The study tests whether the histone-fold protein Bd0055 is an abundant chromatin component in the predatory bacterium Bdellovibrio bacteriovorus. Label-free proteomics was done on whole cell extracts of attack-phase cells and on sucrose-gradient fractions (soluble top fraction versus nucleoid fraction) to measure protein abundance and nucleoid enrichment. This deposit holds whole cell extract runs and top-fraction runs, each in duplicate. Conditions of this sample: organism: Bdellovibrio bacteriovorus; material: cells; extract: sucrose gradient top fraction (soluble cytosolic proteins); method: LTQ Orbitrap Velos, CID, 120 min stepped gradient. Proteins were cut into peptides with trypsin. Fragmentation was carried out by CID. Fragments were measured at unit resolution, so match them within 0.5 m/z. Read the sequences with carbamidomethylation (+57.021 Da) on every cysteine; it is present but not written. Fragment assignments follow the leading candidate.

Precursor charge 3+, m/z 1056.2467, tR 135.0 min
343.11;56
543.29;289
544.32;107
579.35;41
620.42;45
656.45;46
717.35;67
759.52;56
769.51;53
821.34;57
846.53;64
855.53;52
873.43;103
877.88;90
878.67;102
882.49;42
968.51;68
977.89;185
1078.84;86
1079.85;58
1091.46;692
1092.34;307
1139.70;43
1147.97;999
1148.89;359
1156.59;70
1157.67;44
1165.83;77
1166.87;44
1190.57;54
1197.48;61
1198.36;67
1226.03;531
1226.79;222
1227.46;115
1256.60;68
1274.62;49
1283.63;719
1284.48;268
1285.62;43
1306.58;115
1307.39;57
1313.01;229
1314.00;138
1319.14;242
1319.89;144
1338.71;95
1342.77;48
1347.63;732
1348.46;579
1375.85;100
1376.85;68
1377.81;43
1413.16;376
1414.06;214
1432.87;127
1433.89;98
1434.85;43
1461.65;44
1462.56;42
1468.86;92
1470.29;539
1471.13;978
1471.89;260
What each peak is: {"543.29": "y4", "656.45": "y5 +I", "769.51": "y6 +L", "1078.84": "y9 +PLV", "1165.83": "y10 +S", "1375.85": "y12 +PI", "1432.87": "y13 +G", "877.88": "y17^2", "977.89": "y20^2 +AGA", "1091.46": "y23^2 +AVG", "1147.97": "y24^2 +I", "1197.48": "y25^2 +V", "1226.03": "y26^2 +G", "1283.63": "y27^2 +D", "1319.14": "y28^2 +A", "1347.63": "y29^2 +G", "1413.16": "y30^2 +M", "1470.29": "y31^2 +D", "343.11": "b3 +VQD", "717.35": "b7", "873.43": "b9 +GV", "1156.59": "b12 +IAV", "1313.01": "b29^2", "1190.57": "b27-18^2", "1338.71": "y29-17^2 or y29-18^2", "544.32": "y4 M+1", "1079.85": "y9 M+1", "1157.67": "b12 M+1", "1166.87": "y10 M+1", "1376.85": "y12 M+1", "1433.89": "y13 M+1"}
Proposed sequence: VQDMGADGVIAVGAGAGGHAGPISPLVLIPWLK
Assignment confidence: almost certain
PTMs: none
Error: +5.5 ppm
Cleavages seen: 19 of 32
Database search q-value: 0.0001
Organism: Bdellovibrio bacteriovorus
Neutral mass: 3165.718 Da